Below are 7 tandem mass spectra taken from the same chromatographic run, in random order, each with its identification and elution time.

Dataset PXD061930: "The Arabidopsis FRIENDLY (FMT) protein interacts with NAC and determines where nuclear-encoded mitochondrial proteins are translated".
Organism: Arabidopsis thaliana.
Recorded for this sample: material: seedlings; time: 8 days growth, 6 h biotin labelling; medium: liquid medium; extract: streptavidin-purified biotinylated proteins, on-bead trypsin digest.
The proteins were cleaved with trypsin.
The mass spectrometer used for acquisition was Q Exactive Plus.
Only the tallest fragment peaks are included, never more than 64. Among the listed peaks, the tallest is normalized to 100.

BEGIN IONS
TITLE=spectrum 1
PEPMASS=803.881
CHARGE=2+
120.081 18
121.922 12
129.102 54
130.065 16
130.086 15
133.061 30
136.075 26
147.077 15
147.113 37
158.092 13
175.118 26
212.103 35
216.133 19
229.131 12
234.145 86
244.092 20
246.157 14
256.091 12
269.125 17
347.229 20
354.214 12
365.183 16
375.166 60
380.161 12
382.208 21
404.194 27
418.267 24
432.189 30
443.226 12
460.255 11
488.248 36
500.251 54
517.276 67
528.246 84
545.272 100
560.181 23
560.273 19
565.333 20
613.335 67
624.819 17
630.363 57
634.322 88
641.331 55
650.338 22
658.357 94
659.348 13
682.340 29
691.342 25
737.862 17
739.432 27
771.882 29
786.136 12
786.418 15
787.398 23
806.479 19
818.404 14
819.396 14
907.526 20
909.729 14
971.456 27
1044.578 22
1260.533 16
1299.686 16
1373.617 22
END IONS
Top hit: DQN[Deamidated]GM[Oxidation]HTQLFALSK
Est. probability: 99%
Matched peaks:
* 234.145 = y2
* 129.102 = y1-H2O
* 147.113 = y1
* 682.340 = y12(2+)
* 771.882 = prec-CH4SO(2+)
* 418.267 = y4
* 1373.617 = b12
* 1044.578 = y9
* 650.338 = y12-CH4SO(2+)
* 347.229 = y3
* 565.333 = y5
* 907.526 = y8
* 244.092 = b2
* 216.133 = y2-H2O
* 806.479 = y7
* 120.081 = imm. F
* 737.862 = y13-NH3(2+)
* 624.819 = y11(2+)
* 1260.533 = b11
* 130.086 = y1-NH3
* 460.255 = internal QLFA
RT (min): 83.0

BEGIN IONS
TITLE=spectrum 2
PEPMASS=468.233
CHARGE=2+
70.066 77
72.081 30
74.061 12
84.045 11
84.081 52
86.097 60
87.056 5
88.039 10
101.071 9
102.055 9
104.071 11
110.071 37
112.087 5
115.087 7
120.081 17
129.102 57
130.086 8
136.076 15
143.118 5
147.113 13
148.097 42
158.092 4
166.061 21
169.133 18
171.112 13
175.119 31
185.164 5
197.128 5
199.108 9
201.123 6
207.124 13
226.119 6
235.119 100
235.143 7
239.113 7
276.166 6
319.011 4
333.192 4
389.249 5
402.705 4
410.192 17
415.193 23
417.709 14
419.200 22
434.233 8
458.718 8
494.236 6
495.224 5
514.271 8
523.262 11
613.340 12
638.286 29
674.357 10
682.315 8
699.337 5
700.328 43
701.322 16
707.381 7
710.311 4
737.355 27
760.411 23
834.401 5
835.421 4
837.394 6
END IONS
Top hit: TPVN[Deamidated]NYAR
Est. probability: 95%
Matched peaks:
* 70.066 = imm. P
* 175.119 = y1
* 72.081 = imm. V
* 638.286 = y5
* 737.355 = y6
* 136.076 = imm. Y
* 417.709 = y7(2+)
* 171.112 = a2
* 74.061 = a1
* 523.262 = y4
* 199.108 = b2
* 834.401 = y7
* 87.056 = imm. N
* 112.087 = imm. R-NH3
* 158.092 = y1-NH3
RT (min): 41.3

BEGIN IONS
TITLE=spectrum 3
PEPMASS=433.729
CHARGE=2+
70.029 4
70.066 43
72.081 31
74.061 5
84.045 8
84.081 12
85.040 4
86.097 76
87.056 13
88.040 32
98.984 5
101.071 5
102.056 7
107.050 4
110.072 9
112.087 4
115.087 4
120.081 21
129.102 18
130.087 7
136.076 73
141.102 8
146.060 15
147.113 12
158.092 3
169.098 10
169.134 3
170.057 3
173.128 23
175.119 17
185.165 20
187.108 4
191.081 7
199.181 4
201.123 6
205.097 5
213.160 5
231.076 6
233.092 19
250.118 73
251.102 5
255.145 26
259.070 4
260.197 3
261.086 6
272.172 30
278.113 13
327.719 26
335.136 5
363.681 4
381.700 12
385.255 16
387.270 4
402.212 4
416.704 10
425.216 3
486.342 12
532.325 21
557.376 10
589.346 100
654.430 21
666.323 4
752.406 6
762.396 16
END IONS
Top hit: NYGFIPR
Est. probability: 99%
Matched peaks:
* 589.346 = y5
* 86.097 = imm. L/I
* 136.076 = imm. Y
* 250.118 = a2
* 70.066 = imm. P
* 272.172 = y2
* 255.145 = y2-NH3
* 532.325 = y4
* 120.081 = imm. F
* 175.119 = y1
* 385.255 = y3
* 87.056 = a1
* 278.113 = b2
* 261.086 = b2-NH3
* 752.406 = y6
* 335.136 = b3
* 205.097 = internal GF
* 112.087 = imm. R-NH3
* 158.092 = y1-NH3
* 425.216 = prec-NH3(2+)
RT (min): 77.0

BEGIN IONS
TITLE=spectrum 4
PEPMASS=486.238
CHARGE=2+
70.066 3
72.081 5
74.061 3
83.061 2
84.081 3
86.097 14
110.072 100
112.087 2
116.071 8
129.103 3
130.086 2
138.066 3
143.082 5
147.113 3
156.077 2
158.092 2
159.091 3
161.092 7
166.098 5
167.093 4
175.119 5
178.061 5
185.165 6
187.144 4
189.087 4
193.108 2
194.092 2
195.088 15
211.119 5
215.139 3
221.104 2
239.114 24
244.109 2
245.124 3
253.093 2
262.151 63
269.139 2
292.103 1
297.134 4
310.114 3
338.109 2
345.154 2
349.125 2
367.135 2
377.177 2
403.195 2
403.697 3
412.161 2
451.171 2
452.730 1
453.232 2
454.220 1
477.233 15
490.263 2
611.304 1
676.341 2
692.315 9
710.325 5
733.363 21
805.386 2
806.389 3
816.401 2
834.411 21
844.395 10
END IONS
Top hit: HTGWLDSR
Est. probability: 99%
Matched peaks:
* 110.072 = imm. H
* 262.151 = y2
* 239.114 = b2
* 733.363 = y6
* 834.411 = y7
* 477.233 = prec-H2O(2+)
* 86.097 = imm. L/I
* 692.315 = b6-H2O
* 211.119 = a2
* 710.325 = b6
* 175.119 = y1
* 245.124 = y2-NH3
* 159.091 = imm. W
* 74.061 = imm. T
* 490.263 = y4
* 676.341 = y5
* 158.092 = y1-NH3
* 816.401 = y7-H2O
* 112.087 = imm. R-NH3
* 345.154 = internal TGW
* 221.104 = b2-H2O
* 377.177 = y3
* 244.109 = internal GW
RT (min): 50.2

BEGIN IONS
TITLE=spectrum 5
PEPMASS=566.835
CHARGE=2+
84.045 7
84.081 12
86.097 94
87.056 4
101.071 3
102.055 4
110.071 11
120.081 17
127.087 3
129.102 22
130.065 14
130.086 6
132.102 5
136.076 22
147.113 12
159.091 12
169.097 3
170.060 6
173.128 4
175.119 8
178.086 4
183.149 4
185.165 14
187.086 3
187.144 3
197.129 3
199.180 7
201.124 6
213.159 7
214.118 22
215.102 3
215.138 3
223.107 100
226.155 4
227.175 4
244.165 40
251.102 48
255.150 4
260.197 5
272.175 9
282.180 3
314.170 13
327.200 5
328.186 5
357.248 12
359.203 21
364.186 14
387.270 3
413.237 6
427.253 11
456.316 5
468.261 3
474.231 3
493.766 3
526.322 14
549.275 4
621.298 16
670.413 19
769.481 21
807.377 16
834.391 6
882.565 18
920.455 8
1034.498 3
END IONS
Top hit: SYLVDVVLPK
Est. probability: 99%
Matched peaks:
* 223.107 = a2
* 86.097 = imm. L/I
* 251.102 = b2
* 244.165 = y2
* 129.102 = y1-H2O
* 136.076 = imm. Y
* 769.481 = y7
* 670.413 = y6
* 882.565 = y8
* 364.186 = b3
* 185.165 = internal LV-CO
* 314.170 = internal VDV
* 357.248 = y3
* 84.081 = imm. K-NH3
* 147.113 = y1
* 427.253 = internal LVDV
* 213.159 = internal LV
* 130.086 = y1-NH3
* 413.237 = internal VDVV
* 327.200 = y6-NH3(2+)
* 328.186 = internal LVD
* 456.316 = y4
* 226.155 = y2-H2O
* 215.102 = internal VD
RT (min): 113.8

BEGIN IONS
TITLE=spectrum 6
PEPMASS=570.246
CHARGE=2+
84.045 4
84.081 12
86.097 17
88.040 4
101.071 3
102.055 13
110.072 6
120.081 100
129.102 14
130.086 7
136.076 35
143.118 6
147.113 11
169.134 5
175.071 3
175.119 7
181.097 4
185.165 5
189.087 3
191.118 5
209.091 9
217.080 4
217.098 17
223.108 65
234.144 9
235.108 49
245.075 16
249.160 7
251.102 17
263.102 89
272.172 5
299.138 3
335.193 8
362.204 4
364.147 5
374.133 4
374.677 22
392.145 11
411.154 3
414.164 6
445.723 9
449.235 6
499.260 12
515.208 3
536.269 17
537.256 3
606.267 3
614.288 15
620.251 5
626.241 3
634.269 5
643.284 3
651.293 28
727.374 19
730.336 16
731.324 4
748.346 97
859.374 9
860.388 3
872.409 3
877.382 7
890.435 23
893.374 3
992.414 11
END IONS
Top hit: FDEPN[Deamidated]SNTSK
Est. probability: 95%
Matched peaks:
* 120.081 = imm. F
* 748.346 = y7
* 263.102 = b2
* 235.108 = a2
* 651.293 = y6
* 374.677 = y7(2+)
* 536.269 = y5
* 245.075 = internal DE
* 730.336 = y7-H2O
* 129.102 = y1-H2O
* 102.055 = imm. E
* 84.081 = imm. K-NH3
* 147.113 = y1
* 992.414 = y9
* 392.145 = b3
* 859.374 = y8-H2O
* 234.144 = y2
* 335.193 = y3
* 130.086 = y1-NH3
* 877.382 = y8
* 414.164 = internal PN[Deamidated]SN
* 449.235 = y4
* 364.147 = a3
* 634.269 = y6-NH3
* 731.324 = y7-NH3
* 84.045 = imm. E-H2O
* 88.040 = imm. D
* 374.133 = b3-H2O
* 217.080 = internal DE-CO
* 189.087 = internal TS
* 515.208 = internal PN[Deamidated]SNT
RT (min): 37.5

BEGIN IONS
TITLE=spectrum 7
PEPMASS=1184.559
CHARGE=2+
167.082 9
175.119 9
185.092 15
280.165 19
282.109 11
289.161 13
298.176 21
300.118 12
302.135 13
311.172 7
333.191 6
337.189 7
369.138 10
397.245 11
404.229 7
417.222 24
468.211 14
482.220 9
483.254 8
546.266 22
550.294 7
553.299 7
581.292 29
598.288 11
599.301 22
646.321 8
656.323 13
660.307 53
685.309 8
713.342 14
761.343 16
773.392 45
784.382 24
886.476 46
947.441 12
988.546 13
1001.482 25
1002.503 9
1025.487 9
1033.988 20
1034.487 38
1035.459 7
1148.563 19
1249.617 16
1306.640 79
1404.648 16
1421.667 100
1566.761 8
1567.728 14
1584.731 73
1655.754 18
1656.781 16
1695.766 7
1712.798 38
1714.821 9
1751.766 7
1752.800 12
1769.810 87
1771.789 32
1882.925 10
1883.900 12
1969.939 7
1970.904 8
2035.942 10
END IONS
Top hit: VSDPSLGGAYN[Deamidated]GTFDILNEQNR
Est. probability: 99%
Matched peaks:
* 1421.667 = y12
* 1769.810 = y16
* 1306.640 = y11
* 1584.731 = y13
* 660.307 = y5
* 886.476 = y7
* 773.392 = y6
* 1034.487 = y19(2+) 13C
* 1712.798 = y15
* 581.292 = b6-H2O
* 1001.482 = y8
* 417.222 = y3
* 784.382 = b9
* 599.301 = b6
* 546.266 = y4
* 298.176 = internal PSL
* 1033.988 = y19(2+)
* 1148.563 = y9
* 280.165 = internal PSL-H2O
* 1655.754 = y14
* 1404.648 = y12-NH3
* 1249.617 = y10
* 185.092 = internal PS
* 1567.728 = y13-NH3
* 713.342 = b8
* 468.211 = b5-H2O
* 656.323 = b7
* 289.161 = y2
* 302.135 = b3
* 1752.800 = y16-NH3
* 947.441 = b10
* 300.118 = internal SDP
* 282.109 = internal SDP-H2O
* 1882.925 = y17
* 175.119 = y1
* 1025.487 = y19-NH3(2+)
* 167.082 = internal PS-H2O
* 483.254 = internal PSLGGA
* 1751.766 = y16-H2O
* 1695.766 = y15-NH3
* 1969.939 = y18
RT (min): 128.4